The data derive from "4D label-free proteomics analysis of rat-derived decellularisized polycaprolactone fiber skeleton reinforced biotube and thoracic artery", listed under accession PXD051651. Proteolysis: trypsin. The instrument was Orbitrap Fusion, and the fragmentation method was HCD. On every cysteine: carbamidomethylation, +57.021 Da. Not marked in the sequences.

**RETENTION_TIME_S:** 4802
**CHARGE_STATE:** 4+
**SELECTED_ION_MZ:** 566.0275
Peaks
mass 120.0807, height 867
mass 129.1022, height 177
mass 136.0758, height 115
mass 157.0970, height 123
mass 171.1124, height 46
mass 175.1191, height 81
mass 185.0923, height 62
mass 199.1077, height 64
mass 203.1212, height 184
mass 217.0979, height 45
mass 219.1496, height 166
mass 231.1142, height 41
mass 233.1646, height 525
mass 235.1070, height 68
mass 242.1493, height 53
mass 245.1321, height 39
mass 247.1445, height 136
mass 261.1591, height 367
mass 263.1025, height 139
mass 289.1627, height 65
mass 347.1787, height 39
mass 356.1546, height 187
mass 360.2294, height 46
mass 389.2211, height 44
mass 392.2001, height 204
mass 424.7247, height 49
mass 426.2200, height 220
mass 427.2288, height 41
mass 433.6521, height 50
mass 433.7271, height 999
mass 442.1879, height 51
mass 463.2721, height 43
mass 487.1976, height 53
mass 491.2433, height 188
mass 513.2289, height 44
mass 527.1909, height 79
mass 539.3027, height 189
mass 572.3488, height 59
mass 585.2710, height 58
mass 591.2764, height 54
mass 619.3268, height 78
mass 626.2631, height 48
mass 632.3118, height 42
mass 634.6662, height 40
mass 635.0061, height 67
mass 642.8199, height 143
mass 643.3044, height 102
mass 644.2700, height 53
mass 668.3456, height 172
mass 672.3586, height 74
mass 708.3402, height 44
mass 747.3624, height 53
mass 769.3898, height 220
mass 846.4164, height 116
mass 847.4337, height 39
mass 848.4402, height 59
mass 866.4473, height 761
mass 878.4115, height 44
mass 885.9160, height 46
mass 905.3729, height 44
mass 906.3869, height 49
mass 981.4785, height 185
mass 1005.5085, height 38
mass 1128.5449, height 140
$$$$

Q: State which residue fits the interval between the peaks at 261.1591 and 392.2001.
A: Subtraction gives 131.0410, which matches the residue mass of methionine (M) (131.0405).

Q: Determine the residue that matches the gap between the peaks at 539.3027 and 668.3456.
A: They sit 129.0429 apart, and that matches glutamate (E) (residue mass 129.0426).

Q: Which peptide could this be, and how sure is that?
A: FIMVPSGNMGVFDPTEIHNR - 99%

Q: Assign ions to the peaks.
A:
- y7^2+, 433.7271
- imm(F), 120.0807
- y7, 866.4473
- a2, 233.1646
- b2, 261.1591
- y3, 426.2200
- y6, 769.3898
- b3, 392.2001
- y4, 539.3027
- y8^2+, 491.2433
- int(PSGN), 356.1546
- y8, 981.4785
- int(MV-CO), 203.1212
- int(GV-CO), 129.1022
- y5, 668.3456
- int(VF-CO), 219.1496
- y11^2+, 642.8199
- y9, 1128.5449
- int(FD), 263.1025
- int(VF), 247.1445
- int(GV), 157.0970
- b8, 846.4164
- y1, 175.1191
- int(FD-CO), 235.1070
- y2, 289.1627
- int(PT), 199.1077
- int(PS), 185.0923
- y7-H2O, 848.4402
- int(PSGNM), 487.1976
- y7-H2O^2+, 424.7247
- int(PT-CO), 171.1124
- y16^2+, 885.9160
- y12^2+, 708.3402
- int(MV), 231.1142
- int(IM), 245.1321

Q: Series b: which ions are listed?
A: b2, b3 and b8.

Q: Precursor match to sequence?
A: The computed m/z is 566.0265; the error is therefore +1.8 ppm.